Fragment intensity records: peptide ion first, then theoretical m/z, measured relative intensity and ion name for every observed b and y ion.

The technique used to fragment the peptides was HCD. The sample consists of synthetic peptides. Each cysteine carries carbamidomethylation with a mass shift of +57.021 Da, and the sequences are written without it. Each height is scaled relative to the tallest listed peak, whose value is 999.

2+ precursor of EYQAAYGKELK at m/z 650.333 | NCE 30
147.113	250 <y1>;
260.197	190 <y2>;
293.113	70 <b2>;
389.239	40 <y3>;
421.172	180 <b3>;
492.209	110 <b4>;
504.280	330 <y9^2+>;
517.334	60 <y4>;
563.246	70 <b5>;
574.356	370 <y5>;
585.811	290 <y10^2+>;
737.419	509 <y6>;
808.456	629 <y7>;
879.493	999 <y8>;
1007.552	420 <y9>;
1040.468	150 <b9>;
1153.552	120 <b10>

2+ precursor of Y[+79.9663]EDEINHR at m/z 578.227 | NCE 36
175.119	529 <y1>;
270.156	30 <y4^2+>;
312.178	360 <y2>;
334.677	30 <y5^2+>;
373.080	480 <b2>;
392.191	160 <y6^2+>;
426.221	889 <y3>;
456.712	80 <y7^2+>;
488.106	150 <b3>;
539.305	609 <y4>;
617.149	70 <b4>;
668.347	509 <y5>;
783.374	999 <y6>;
912.417	170 <y7>

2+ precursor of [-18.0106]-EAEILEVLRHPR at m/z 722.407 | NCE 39
175.119	599 <y1>;
183.076	200 <b2>;
272.172	899 <y2>;
312.119	639 <b3>;
389.246	509 <y6^2+>;
409.231	609 <y3>;
425.203	999 <b4>;
453.767	90 <y7^2+>;
510.309	170 <y8^2+>;
538.287	430 <b5>;
565.332	60 <y4>;
566.851	350 <y9^2+>;
586.825	20 <b10^2+>;
631.372	40 <y10^2+>;
635.351	50 <b11^2+>;
667.330	270 <b6>;
678.416	80 <y5>;
766.398	70 <b7>;
777.484	80 <y6>;
906.527	130 <y7>;
1019.611	140 <y8>;
1035.583	430 <b9>;
1132.695	10 <y9>;
1172.642	240 <b10>;
1269.695	30 <b11>

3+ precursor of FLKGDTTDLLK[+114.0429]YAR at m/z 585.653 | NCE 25
175.119	170 <y1>;
246.156	170 <y2>;
261.160	150 <b2>;
326.182	170 <y4^2+>;
382.724	320 <y5^2+>;
409.219	589 <y3>;
439.266	260 <y6^2+>;
439.716	210 <b8^2+>;
496.258	190 <b9^2+>;
496.780	80 <y7^2+>;
552.800	50 <b10^2+>;
561.303	80 <b5>;
597.828	50 <y9^2+>;
651.357	999 <y4>;
662.351	70 <b6>;
673.869	170 <b11^2+>;
683.852	70 <y11^2+>;
747.899	519 <y12^2+>;
755.401	50 <b12^2+>;
763.398	70 <b7>;
764.441	490 <y5>;
790.920	70 <b13^2+>;
877.525	100 <y6>;
878.425	639 <b8>;
991.509	410 <b9>;
1104.594	140 <b10>

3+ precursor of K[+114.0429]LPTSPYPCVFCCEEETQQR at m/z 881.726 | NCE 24
175.119	120 <y1>;
303.178	70 <y2>;
356.229	250 <b2>;
431.236	100 <y3>;
532.284	130 <y4>;
620.240	220 <y9^2+>;
629.318	130 <b10^2+>;
641.362	200 <b5>;
661.326	140 <y5>;
693.774	110 <y10^2+>;
790.369	200 <y6>;
871.850	999 <y13^2+>;
901.478	609 <b7>;
919.412	260 <y7>;
1001.908	320 <y15^2+>;
1045.424	80 <y16^2+>;
1079.442	410 <y8>;
1144.474	659 <y18^2+>;
1158.561	110 <b9>;
1239.473	400 <y9>;
1257.630	180 <b10>;
1386.541	420 <y10>;
1404.698	120 <b11>;
1485.610	100 <y11>

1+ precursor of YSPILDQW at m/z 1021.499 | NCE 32
251.103	170 <b2>;
333.156	410 <y2>;
348.155	340 <b3>;
448.183	120 <y3>;
461.239	539 <b4>;
561.267	240 <y4>;
574.324	250 <b5>;
689.350	120 <b6>;
771.404	999 <y6>

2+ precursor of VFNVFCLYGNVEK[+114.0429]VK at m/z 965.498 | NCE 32
147.113	60 <y1>;
246.181	60 <y2>;
247.144	330 <b2>;
361.187	999 <b3>;
460.255	210 <b4>;
488.319	250 <y3>;
607.324	50 <b5>;
617.362	210 <y4>;
662.340	20 <y10^2+>;
716.430	100 <y5>;
735.874	20 <y11^2+>;
767.354	40 <b6>;
830.473	140 <y6>;
880.439	30 <b7>;
887.495	559 <y7>;
1043.502	20 <b8>;
1050.558	659 <y8>;
1163.642	340 <y9>;
1323.673	500 <y10>;
1470.741	490 <y11>;
1569.809	70 <y12>;
1683.852	40 <y13>

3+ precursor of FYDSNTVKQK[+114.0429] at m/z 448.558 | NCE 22
259.158	30 <y3^2+>;
261.156	260 <y1>;
308.692	30 <y4^2+>;
311.139	729 <b2>;
359.216	100 <y5^2+>;
389.214	180 <y2>;
416.238	160 <y6^2+>;
426.166	190 <b3>;
459.754	190 <y7^2+>;
513.198	50 <b4>;
517.267	969 <y8^2+>;
517.309	769 <y3>;
598.799	999 <y9^2+>;
616.378	559 <y4>;
627.241	140 <b5>;
717.425	330 <y5>;
728.289	250 <b6>;
831.468	110 <y6>;
918.500	90 <y7>;
955.452	20 <b8>;
1083.510	20 <b9>

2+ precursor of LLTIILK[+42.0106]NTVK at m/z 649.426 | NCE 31
147.113	70 <y1>;
227.175	400 <b2>;
246.181	40 <y2>;
328.223	380 <b3>;
347.229	40 <y3>;
429.276	80 <y7^2+>;
441.307	130 <b4>;
461.272	160 <y4>;
485.818	20 <y8^2+>;
554.391	30 <b5>;
631.377	390 <y5>;
744.461	669 <y6>;
857.545	999 <y7>;
970.630	340 <y8>;
1071.677	679 <y9>;
1184.761	50 <y10>

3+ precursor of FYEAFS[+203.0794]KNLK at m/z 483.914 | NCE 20
147.113	50 <y1>;
260.197	10 <y2>;
311.139	420 <b2>;
374.240	40 <y3>;
440.182	150 <b3>;
470.261	10 <y6^2+>;
502.335	10 <y4>;
505.779	80 <y7^2+>;
511.219	70 <b4>;
570.301	999 <y8^2+>;
651.832	549 <y9^2+>;
658.287	20 <b5>